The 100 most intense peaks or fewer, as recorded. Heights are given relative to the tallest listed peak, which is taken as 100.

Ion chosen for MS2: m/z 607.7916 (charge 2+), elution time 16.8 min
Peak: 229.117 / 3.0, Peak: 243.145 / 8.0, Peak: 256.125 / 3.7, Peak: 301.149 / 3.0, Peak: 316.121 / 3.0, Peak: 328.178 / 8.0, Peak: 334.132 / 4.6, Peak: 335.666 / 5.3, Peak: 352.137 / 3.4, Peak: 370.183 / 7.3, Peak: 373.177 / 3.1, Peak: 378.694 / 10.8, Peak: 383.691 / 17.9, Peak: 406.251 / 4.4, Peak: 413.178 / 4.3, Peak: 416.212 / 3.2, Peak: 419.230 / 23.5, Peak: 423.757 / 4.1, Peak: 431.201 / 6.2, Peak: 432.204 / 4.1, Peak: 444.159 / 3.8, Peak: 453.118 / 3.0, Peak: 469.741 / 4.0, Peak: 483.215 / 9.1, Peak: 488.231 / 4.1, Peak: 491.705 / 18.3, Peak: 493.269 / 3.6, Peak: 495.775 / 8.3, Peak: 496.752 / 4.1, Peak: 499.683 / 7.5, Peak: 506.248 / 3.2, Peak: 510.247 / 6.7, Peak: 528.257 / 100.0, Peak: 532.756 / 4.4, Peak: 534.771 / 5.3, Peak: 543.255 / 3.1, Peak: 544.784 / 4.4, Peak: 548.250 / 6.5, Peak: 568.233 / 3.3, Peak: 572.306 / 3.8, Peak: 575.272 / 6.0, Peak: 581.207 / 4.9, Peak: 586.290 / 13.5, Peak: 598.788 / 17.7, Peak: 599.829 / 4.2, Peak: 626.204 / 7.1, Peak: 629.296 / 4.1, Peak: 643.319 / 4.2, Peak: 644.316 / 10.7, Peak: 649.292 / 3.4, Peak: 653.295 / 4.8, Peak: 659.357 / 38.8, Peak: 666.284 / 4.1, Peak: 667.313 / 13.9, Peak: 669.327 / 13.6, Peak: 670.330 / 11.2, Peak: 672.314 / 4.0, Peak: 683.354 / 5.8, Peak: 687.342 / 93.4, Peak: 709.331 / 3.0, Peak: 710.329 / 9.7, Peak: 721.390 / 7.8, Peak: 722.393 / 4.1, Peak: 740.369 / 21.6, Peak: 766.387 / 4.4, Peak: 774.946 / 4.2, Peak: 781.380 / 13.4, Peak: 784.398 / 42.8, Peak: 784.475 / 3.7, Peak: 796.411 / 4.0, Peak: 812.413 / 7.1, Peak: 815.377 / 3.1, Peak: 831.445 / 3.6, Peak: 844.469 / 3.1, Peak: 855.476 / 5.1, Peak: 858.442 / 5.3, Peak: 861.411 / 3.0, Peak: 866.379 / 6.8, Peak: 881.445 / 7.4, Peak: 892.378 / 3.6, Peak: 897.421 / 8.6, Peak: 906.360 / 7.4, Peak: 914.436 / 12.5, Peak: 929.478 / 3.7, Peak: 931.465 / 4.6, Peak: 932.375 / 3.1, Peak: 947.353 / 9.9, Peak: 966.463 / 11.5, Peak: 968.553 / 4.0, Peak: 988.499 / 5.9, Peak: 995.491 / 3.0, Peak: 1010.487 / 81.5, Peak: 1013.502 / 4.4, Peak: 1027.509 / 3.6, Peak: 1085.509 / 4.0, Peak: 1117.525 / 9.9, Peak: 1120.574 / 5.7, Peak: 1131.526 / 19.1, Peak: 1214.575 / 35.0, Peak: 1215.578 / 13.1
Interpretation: TQARETPPEW
How sure: high, 95%
Other contenders: -
Formula: C53H79N15O18 | Mass error: -3.4 ppm | Explained intensity: 39% | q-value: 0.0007 | Measured neutral mass: 1213.569 Da | Order not fixed by the main ion series: T1-A3, R4-E5
Labelled peaks: 431.201 y3 | 629.296 y5 | 914.436 y7 | 301.149 b3 | 586.290 b5 | 687.342 b6 | 784.398 b7 | 881.445 b8 | 1010.487 b9 | 413.178 y3-18 | 897.421 y7-17 | 669.327 b6-18 | 335.666 b6-17^2 | 766.387 b7-18 | 383.691 b7-18^2 | 496.752 b9-18^2 | 598.788 p-18^2 | 1214.575 p | 670.330 b6-18 13C | 1215.578 p 13C

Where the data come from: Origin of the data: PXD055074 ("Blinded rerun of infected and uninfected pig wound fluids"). The sample is from Sus scrofa domesticus. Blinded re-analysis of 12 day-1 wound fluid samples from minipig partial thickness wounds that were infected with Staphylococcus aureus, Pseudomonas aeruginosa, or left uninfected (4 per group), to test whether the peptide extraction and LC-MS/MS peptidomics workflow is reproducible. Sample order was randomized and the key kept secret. Conditions of this sample: material: wound fluid from dressing; time: 24 hours post infection (day 1); extract: endogenous peptides (30 kDa filtrate). The digest was prepared with trypsin. Spectra were acquired on timsTOF HT.